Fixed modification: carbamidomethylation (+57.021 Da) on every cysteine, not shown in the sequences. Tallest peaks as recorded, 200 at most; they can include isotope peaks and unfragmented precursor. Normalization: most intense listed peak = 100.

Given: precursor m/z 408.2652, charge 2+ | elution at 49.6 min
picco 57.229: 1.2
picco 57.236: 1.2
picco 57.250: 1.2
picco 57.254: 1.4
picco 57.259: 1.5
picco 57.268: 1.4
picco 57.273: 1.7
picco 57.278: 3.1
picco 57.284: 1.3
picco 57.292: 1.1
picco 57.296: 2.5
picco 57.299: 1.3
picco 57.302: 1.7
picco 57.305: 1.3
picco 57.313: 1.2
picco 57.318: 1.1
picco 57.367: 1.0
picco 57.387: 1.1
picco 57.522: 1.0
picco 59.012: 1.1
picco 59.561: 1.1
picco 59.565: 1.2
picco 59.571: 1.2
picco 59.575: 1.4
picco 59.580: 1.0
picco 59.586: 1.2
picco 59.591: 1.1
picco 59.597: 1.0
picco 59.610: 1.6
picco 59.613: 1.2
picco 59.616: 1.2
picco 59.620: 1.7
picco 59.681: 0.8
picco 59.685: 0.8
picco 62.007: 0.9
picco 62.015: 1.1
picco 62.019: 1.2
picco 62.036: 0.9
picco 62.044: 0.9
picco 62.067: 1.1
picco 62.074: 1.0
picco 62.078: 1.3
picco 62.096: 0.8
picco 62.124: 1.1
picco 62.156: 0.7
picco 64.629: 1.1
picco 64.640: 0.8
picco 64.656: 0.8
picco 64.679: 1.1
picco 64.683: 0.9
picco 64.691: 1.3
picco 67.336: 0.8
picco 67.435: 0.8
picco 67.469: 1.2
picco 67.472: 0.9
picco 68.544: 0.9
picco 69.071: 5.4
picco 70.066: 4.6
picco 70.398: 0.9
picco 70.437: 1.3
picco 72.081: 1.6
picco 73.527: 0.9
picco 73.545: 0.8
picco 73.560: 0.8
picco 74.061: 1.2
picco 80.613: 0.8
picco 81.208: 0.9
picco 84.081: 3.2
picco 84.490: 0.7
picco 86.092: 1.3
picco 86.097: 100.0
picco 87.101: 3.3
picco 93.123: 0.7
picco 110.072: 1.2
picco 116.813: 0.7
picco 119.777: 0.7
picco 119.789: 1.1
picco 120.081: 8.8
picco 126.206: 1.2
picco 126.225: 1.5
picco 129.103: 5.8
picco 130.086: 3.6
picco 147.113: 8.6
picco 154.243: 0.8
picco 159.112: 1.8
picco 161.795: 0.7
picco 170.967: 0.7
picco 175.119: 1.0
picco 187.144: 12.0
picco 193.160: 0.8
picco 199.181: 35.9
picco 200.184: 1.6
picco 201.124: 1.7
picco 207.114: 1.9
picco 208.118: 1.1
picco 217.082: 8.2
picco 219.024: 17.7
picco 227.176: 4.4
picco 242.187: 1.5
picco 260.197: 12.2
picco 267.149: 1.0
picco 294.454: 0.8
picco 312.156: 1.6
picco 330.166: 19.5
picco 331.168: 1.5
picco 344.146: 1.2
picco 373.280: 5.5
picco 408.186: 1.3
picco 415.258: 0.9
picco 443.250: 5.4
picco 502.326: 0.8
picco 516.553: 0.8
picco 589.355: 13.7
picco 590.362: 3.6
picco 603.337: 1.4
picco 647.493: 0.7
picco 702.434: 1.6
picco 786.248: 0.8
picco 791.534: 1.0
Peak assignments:
147.113: y1 +K
260.197: y2 +L
373.280: y3 +L
502.326: y4 +E
589.355: y5 +S
702.434: y6 +I
227.176: b2 +II
443.250: b4 +SE
129.103: y1-H2O
130.086: y1-NH3
242.187: y2-H2O
199.181: a2
415.258: a4
201.124: IS internal
217.082: SE internal
312.156: ISE-H2O internal
330.166: ISE internal
84.081: immonium K-NH3
86.097: immonium L/I
87.101: immonium L/I iso1
200.184: a2 iso1
331.168: ISE internal iso1
590.362: y5 iso1
Sequences that fit:
- IISELLK (95%)
Modifications: none
Theoretical neutral mass: 814.5164 Da
Mass error: -0.7 ppm
Cleavages seen: 6 of 6
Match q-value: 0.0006

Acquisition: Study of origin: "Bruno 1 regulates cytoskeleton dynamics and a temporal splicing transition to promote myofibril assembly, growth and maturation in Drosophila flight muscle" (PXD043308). Species of origin: Drosophila melanogaster. Sample details: material: flight muscle. Protease for the digest: trypsin. Mass spectrometer: Q Exactive HF. Fragmentation method: HCD.